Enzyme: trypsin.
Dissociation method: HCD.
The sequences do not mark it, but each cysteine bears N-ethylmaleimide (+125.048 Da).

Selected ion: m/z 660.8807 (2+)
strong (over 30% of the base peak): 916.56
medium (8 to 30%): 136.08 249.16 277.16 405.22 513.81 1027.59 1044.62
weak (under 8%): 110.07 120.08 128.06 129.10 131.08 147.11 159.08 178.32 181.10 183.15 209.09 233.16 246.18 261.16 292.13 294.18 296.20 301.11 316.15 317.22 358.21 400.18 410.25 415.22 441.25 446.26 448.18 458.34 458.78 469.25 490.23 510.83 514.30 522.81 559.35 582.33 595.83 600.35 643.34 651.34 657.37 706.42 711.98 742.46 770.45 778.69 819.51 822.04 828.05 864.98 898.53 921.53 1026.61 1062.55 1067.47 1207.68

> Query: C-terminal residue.
K, that is, lysine.

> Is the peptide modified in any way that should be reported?
None.

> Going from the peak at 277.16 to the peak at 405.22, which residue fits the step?
The gap is 128.06, which matches glutamine (Q), residue mass 128.06.

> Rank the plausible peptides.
{"LYQPLFLEGLK": "confident"}

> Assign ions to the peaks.
916.56 -> y(8); 249.16 -> a(2); 513.81 -> y(9)-H2O^2; 277.16 -> b(2); 1044.62 -> y(9); 1027.59 -> y(9)-NH3; 405.22 -> b(3); 136.08 -> imm. Y; 706.42 -> y(6); 292.13 -> int(YQ); 559.35 -> y(5); 120.08 -> imm. F; 819.51 -> y(7); 446.26 -> y(4); 458.78 -> y(8)^2; 317.22 -> y(3); 1207.68 -> y(10); 147.11 -> y(1); 1026.61 -> y(9)-H2O; 410.25 -> y(7)^2; 233.16 -> int(LF-CO); 522.81 -> y(9)^2; 514.30 -> y(9)-NH3^2; 129.10 -> y(1)-H2O; 595.83 -> y(10)-NH3^2; 358.21 -> int(PLF); 898.53 -> y(8)-H2O; 600.35 -> int(PLFLE); 261.16 -> int(LF)

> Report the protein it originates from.
Peroxisomal ATPase PEX6 (AAT19DRAFT_10571, A0A2S9ZZ64, Rhodotorula toruloides), residues 434 to 444 (other genes whose proteins hold it: 1).